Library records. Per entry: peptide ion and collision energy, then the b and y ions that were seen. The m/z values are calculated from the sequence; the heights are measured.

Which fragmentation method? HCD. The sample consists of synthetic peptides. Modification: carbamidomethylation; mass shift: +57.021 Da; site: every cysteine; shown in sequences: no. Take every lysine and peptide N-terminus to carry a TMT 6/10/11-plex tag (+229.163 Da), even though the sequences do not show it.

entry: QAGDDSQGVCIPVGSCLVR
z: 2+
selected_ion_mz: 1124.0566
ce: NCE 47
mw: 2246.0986
m_z: [175.119,274.187,358.229,387.271,429.266,486.287,547.302,601.314,634.334,691.356,716.341,790.424,803.373,887.477,931.432,988.453,1000.561,1087.522,1160.591,1247.552,1316.681,1531.772]
abundance: [0.72,0.10,1.00,0.09,0.27,0.12,0.05,0.29,0.02,0.05,0.35,0.01,0.09,0.11,0.08,0.17,0.02,0.05,0.01,0.02,0.02,0.02]
annotation: ["y1","y2","b1","y3","b2","b3","y4","b4","y5","y6","b5","y7","b6","y8","b7","b8","y9","b9","y10","b10","y12","y14"]

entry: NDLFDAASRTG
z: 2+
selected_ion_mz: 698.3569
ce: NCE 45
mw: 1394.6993
m_z: [177.087,333.188,344.213,420.220,459.240,491.257,562.294,572.324,677.321,719.393,824.390,834.419,905.457,937.474,976.494]
abundance: [0.13,0.06,0.22,0.09,1.00,0.05,0.75,0.45,0.06,0.12,0.03,0.59,0.12,0.12,0.04]
annotation: ["y2","y3","b1","y4","b2","y5","y6","b3","y7","b4","y8","b5","b6","y9","b7"]

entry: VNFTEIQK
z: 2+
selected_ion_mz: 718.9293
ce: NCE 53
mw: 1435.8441
m_z: [329.239,376.276,443.282,504.334,590.350,617.418,691.398,746.461,820.440,847.509]
abundance: [1.00,0.40,0.92,0.18,0.29,0.07,0.19,0.02,0.12,0.01]
annotation: ["b1","y1","b2","y2","b3","y3","b4","y4","b5","y5"]

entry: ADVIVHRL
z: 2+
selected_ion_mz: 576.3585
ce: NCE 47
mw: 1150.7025
m_z: [288.203,301.207,416.234,425.262,426.259,432.761,510.811,515.303,524.330,628.387,637.414,727.455,736.483,851.510]
abundance: [0.14,0.12,1.00,0.10,0.02,0.02,0.01,0.88,0.11,0.76,0.04,0.27,0.16,0.03]
annotation: ["y2","b1","b2","y3","y7^2","b6^2","b7^2","b3","y4","b4","y5","b5","y6","y7"]